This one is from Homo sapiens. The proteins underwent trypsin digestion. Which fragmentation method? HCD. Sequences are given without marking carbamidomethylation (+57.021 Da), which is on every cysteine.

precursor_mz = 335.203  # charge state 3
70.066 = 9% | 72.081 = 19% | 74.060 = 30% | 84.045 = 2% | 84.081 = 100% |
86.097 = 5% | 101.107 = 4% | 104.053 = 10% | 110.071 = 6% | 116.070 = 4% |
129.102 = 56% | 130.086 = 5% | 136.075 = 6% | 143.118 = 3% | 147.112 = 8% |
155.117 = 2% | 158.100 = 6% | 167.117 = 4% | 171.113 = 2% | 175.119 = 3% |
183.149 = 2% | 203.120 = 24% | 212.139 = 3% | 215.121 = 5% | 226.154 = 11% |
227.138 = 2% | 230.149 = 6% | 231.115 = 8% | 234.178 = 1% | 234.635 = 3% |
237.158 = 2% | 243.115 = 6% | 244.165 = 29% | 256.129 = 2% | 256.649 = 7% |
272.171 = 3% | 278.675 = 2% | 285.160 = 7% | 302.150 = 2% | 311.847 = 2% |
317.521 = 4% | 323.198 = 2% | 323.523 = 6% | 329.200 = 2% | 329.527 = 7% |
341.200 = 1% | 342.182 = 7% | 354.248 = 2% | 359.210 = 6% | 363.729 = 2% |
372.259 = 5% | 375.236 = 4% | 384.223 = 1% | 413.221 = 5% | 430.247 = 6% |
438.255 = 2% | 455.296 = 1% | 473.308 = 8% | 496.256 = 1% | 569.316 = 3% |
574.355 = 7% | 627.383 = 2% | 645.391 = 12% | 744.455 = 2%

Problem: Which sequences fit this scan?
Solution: KMVATTKPK - very strong, 99%

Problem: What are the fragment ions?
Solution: y1 = 147.112, y1(2+) = 74.060, y2 = 244.165, y3 = 372.259, y4 = 473.308, y4(2+) = 237.158, y5 = 574.355, y6 = 645.391, y6(2+) = 323.198, y7 = 744.455, y8(2+) = 438.255, b3 = 359.210, b4 = 430.247, y1-18 = 129.102, y1-17 = 130.086, y2-18 = 226.154, y2-17 = 227.138, y3-18 = 354.248, y4-18 = 455.296, y5-18(2+) = 278.675, y6-18 = 627.383, y7-18(2+) = 363.729, b2-17 = 243.115, b3-18 = 341.200, b3-17 = 342.182, b4-17 = 413.221, a1 = 101.107, precursor-18(3+) = 329.200, precursor-17(3+) = 329.527, internal MVA = 302.150, imm. P = 70.066, imm. V = 72.081, imm. K-17 = 84.081, imm. M = 104.053

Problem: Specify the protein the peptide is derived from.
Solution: Nucleolar and coiled-body phosphoprotein 1 (NOLC1, Q14978), residues 440 to 448.